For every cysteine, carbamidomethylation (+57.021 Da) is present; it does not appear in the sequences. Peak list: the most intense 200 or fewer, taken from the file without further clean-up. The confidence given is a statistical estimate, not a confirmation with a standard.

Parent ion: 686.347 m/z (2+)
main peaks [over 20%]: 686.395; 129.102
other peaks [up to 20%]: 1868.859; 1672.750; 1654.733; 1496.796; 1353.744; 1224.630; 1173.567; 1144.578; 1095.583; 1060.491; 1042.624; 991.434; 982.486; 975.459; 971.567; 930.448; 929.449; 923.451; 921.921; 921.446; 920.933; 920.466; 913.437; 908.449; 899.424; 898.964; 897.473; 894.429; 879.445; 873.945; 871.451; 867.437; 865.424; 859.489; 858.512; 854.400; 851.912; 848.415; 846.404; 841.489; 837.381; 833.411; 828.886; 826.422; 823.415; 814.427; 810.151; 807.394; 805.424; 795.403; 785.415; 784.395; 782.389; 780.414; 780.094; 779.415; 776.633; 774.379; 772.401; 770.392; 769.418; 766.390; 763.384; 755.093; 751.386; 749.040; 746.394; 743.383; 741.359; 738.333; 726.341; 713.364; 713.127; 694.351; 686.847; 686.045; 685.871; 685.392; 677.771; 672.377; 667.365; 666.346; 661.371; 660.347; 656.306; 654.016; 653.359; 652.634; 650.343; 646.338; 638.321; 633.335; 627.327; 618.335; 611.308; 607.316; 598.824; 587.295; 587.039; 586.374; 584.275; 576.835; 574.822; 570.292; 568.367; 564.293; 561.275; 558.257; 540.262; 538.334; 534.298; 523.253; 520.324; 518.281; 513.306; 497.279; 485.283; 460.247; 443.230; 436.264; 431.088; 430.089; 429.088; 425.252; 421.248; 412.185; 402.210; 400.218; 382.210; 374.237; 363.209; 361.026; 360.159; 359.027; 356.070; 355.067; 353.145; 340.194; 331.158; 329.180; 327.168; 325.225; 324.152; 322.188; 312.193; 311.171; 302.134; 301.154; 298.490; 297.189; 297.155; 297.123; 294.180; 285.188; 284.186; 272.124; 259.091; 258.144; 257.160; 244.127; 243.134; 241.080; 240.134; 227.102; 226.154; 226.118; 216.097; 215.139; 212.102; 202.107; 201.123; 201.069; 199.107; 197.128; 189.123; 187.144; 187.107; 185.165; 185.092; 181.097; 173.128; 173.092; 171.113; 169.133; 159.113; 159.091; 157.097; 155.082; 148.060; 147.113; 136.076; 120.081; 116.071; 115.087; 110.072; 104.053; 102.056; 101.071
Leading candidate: PTIMDPAQKIEE, 99%
Modified residues: none
Bond coverage: 9 of 11
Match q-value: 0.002
Protein's organism: Mus musculus
Precursor neutral mass: 1370.679 Da
Order not fixed by the main ion series: P1-T2, P6-A7
Fragment assignments: 101.071: immonium Q, 102.056: immonium E, 104.053: immonium M, 148.060: y1, 171.113: a2, 181.097: b2-H2O, 199.107: b2, 259.091: y2-H2O, 294.180: b3-H2O, 297.155: int(PAQ), 312.193: b3, 360.159: int(IMD), 425.252: int(PAQK), 443.230: b4, 518.281: y4, 538.334: int(PAQKI), 558.257: b5, 587.295: y10^2, 646.338: y5, 726.341: b7, 814.427: y7, 837.381: b8-NH3, 854.400: b8, 929.449: y8, 930.448: y8 M+1, 982.486: b9, 1060.491: y9, 1095.583: b10, 1173.567: y10, 1224.630: b11

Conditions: The sample material stems from Mus musculus. Undigested sample; no protease applied. Spectra were acquired on Q Exactive.